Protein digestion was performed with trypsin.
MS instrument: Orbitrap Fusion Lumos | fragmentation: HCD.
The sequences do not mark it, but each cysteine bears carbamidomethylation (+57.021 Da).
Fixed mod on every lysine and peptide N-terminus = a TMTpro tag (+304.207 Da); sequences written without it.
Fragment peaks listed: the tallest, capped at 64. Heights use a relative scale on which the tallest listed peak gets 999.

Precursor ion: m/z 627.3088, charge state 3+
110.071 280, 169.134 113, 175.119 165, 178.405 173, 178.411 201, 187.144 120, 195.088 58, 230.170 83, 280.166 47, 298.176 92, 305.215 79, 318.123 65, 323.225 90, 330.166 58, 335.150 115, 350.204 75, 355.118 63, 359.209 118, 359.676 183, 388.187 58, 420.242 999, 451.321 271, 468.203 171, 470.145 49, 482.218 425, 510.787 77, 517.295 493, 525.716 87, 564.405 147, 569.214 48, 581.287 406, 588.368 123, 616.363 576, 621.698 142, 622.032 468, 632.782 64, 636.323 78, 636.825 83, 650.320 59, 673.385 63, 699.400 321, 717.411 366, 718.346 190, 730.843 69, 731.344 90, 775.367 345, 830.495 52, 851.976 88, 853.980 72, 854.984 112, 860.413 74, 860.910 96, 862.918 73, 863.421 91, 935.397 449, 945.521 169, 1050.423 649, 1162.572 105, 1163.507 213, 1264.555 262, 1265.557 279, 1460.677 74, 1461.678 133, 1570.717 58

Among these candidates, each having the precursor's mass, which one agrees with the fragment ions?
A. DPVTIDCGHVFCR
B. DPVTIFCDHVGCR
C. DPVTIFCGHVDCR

A (DPVTIDCGHVFCR).

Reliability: almost certain
Labelled peaks:
- immonium H, 110.071
- y1, 175.119
- int. GH, 195.088
- int. PVT-H2O, 280.166
- int. PVT, 298.176
- whole tag, 305.215
- y2-NH3, 318.123
- int. TID, 330.166
- y2, 335.150
- int. CGH, 355.118
- y5 2+, 359.676
- y6 2+, 388.187
- b1, 420.242
- y7 2+, 468.203
- int. DCGH, 470.145
- y3, 482.218
- b2, 517.295
- y8 2+, 525.716
- y4, 581.287
- a3, 588.368
- b3, 616.363
- y10 2+, 632.782
- b9 2+, 650.320
- b4-H2O, 699.400
- b4, 717.411
- y5, 718.346
- y12 2+, 730.843
- y12 2+ isotope, 731.344
- y6, 775.367
- b5, 830.495
- y7, 935.397
- b6, 945.521
- y8, 1050.423
- b8, 1162.572
- y9, 1163.507
- y10, 1264.555
- y10 isotope, 1265.557
- y12, 1460.677